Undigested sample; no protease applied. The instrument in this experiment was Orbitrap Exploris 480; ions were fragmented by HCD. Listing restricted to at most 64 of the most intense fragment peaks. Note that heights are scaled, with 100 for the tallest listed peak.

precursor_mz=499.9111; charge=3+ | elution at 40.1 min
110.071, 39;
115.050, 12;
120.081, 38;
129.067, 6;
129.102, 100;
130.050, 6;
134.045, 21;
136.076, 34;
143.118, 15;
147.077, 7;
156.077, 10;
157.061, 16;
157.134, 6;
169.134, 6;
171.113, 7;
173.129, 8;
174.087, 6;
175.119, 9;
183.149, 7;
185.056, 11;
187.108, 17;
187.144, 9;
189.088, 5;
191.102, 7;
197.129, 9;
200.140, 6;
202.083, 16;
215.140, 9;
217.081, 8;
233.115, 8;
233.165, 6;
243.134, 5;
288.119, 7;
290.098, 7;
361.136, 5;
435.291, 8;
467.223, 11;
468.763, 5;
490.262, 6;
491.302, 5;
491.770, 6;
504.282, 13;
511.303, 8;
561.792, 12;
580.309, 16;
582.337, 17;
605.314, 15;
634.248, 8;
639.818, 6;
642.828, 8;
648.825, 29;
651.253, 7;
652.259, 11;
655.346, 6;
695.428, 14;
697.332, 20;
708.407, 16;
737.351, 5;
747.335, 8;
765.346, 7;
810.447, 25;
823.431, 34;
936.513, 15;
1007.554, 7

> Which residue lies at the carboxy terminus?
Glutamate, symbol E.

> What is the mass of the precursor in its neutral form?
Mass (neutral) 1496.711 Da, computed as (m/z − 1.00728) × 3.

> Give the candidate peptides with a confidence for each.
SNSSDALDKIRYE [0.99]

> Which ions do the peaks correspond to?
y1-H2O: 130.050
immonium Y: 136.076
a2: 174.087
b2-NH3: 185.056
b2: 202.083
internal SSD: 290.098
internal SSDA: 361.136
y3: 467.223
y7^2: 468.763
y8^2: 504.282
y9^2: 561.792
y4: 580.309
y10^2: 605.314
y11-H2O^2: 639.818
y11^2: 648.825
y12-NH3^2: 697.332
y5: 708.407
y6: 823.431
y7: 936.513
y8: 1007.554

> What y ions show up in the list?
y3, y4, y5, y6, y7, y8, y9, y10 and y11.

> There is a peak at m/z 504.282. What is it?
m/z 504.282 is labelled y8^2, which refers to the last 8 residues (ALDKIRYE), charge 2+.

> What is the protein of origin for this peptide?
Heat shock protein HSP 90-alpha (HSP90AA1, P07900, Homo sapiens), residues 50 to 62.

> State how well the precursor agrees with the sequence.
Since the calculated m/z is 499.9108, the error works out to +0.5 ppm.